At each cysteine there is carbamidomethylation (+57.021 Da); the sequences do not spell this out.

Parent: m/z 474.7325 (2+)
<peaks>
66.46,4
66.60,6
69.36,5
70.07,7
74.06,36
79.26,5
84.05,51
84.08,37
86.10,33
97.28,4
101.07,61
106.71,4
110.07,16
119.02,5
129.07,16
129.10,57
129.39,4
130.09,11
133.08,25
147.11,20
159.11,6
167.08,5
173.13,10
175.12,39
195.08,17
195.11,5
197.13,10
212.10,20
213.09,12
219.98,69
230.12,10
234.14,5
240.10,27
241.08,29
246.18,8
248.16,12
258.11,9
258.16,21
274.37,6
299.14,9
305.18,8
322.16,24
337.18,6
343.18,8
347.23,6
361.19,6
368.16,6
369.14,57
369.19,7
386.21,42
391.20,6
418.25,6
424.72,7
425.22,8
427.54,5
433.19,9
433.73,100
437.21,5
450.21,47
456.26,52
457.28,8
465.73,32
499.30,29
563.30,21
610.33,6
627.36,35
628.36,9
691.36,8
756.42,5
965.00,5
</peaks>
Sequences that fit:
1. QEQLQM(ox)R [99%]
Calculated mass: 947.4495 Da
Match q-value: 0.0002
Source protein: Fat-body protein 1 (Fbp1, Q04691)
Position in protein: 783-789
Species: Drosophila melanogaster
Measured neutral mass: 947.450 Da
Explained peaks: 101.07 [a1+]; 369.14 [b3-NH3+]; 84.05 [Imm-E-H2O]; 450.21 [y3+]; 386.21 [y3-CH4SO+]; 175.12 [y1+]; 627.36 [y5-CH4SO+]; 86.10 [Imm-L/I]; 465.73 [precursor-H2O++]; 241.08 [b2-NH3+]; 499.30 [y4-CH4SO+]; 240.10 [b2-H2O+]; 322.16 [y2+]; 258.16 [y2-CH4SO+]; 563.30 [y4+]; 230.12 [a2+]; 433.19 [y3-NH3+]; 258.11 [b2+]; 691.36 [y5+]; 368.16 [b3-H2O+]

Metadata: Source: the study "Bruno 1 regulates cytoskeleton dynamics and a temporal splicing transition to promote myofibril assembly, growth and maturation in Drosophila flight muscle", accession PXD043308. Sampled organism(s): Drosophila melanogaster. enzyme=trypsin. The spectra come from Q Exactive HF, and fragmentation was by HCD.